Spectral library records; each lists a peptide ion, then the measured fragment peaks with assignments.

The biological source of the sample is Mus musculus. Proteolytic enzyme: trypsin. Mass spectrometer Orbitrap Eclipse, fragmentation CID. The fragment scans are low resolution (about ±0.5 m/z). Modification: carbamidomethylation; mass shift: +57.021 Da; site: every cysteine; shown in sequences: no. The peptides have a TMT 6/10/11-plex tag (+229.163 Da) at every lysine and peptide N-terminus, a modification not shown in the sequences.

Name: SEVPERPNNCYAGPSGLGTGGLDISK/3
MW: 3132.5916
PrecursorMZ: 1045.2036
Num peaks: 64
376.2 8 y_1
446.3 21 b_2
463.2 12 y_2
545.2 24 b_3
576.3 41 y_3
577.4 15 y_3 iso1
691.3 17 y_4
744.6 7 y_14(2+)
788.5 9 b_11(2+) or y_21(3+)
823.8 8 b_12(2+)
824.6 10
852.5 13 b_13(2+) or y_16-H2O(2+)
861.4 11 y_6 or y_16(2+)
918.7 27 y_7
926.3 7
929.2 13
944.2 10
945.3 10
964.3 9
972.7 8 b_16(2+)
973.5 16
987.0 9
992.2 12
1000.3 11
1002.5 48 y_8-NH3
1005.1 7
1013.5 42
1014.4 9
1015.6 10
1017.4 7
1023.8 16
1025.0 7
1027.5 22
1028.5 30
1029.5 12
1030.0 8
1031.3 8
1033.9 13
1036.4 8
1076.6 27 y_9
1077.7 15 y_9 iso1
1108.8 8 b_19(2+)
1130.4 10
1137.1 8 b_20(2+)
1166.1 21
1182.4 22 y_21(2+)
1222.4 10 b_22(2+)
1271.3 24
1280.1 100 b_23(2+)
1286.8 18
1295.6 61 y_23(2+)
1336.5 11 b_24(2+) or y_24-NH3(2+)
1345.1 23 y_24(2+)
1380.3 9
1439.6 8
1444.4 9
1453.0 17
1480.3 16
1481.8 8
1488.9 41
1489.8 30
1490.7 35
1559.5 11
1647.5 9
Confidence in the match: near certain, 99%